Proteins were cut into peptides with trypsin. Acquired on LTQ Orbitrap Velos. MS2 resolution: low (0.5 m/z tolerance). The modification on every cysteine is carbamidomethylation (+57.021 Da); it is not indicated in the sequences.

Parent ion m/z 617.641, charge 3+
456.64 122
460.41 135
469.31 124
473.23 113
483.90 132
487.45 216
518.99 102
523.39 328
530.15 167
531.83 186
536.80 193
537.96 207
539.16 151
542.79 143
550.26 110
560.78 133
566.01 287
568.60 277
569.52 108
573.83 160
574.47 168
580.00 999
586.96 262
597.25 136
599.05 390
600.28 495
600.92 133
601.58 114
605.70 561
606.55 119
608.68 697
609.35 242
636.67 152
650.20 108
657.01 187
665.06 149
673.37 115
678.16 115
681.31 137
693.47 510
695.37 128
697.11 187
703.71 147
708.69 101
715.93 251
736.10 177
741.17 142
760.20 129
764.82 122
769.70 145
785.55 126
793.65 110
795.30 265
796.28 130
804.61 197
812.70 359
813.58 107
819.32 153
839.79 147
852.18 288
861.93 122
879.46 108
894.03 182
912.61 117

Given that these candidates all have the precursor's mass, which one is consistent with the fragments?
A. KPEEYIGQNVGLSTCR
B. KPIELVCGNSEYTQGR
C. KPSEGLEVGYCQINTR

A. Match counts for b and y ions: 13 for A, 4 for B and 4 for C.

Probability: 0.99
Peak labels: 473.23 [b8 2+], 523.39 [y4], 580.00 [b10 2+], 608.68 [b11 2+], 665.06 [b12 2+], 693.47 [y6], 861.93 [y15 2+]